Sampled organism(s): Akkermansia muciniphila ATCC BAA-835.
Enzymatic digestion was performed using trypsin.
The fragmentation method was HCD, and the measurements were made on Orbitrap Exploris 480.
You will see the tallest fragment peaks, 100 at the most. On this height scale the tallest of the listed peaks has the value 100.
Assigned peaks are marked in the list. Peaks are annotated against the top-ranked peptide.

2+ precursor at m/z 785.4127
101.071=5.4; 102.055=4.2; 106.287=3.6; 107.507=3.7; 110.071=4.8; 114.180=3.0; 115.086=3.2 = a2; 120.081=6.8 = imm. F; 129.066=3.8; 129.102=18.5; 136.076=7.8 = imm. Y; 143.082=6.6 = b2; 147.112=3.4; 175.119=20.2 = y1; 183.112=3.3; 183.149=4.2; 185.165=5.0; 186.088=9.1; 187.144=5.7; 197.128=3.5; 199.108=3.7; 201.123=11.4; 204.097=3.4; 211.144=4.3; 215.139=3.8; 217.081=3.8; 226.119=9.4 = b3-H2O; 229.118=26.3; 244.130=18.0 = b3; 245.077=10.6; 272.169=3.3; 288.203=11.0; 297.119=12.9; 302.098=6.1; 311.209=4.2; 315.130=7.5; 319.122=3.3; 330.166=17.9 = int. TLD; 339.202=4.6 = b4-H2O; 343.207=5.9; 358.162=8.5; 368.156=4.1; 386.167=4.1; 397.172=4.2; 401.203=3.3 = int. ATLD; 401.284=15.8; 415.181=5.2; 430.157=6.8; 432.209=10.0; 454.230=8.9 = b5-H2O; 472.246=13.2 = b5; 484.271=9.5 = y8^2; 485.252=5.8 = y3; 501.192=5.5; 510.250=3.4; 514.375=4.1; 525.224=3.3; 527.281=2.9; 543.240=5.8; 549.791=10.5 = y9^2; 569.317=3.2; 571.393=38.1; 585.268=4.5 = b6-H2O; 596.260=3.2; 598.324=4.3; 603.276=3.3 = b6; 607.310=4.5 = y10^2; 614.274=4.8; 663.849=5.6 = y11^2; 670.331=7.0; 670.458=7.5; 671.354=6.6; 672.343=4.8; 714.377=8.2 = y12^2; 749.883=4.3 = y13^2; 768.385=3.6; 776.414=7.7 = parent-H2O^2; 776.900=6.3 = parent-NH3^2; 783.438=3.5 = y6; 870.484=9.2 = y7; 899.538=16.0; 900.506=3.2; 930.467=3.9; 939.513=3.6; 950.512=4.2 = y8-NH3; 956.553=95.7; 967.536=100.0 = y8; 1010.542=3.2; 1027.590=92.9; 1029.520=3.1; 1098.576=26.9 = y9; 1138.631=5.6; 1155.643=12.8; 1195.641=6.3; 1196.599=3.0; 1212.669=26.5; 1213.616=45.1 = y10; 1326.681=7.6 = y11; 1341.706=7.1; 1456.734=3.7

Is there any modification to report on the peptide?
No, none to report.

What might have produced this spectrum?
AATLDMPSLGKFYR, 99%

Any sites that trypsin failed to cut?
After K11; 1 in total.

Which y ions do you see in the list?
y1, y3, y6, y7, y8, y9, y10, y11, y12 and y13.

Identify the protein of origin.
N-acylglucosamine 2-epimerase (Amuc_1947, B2UNP4), residues 2 to 15.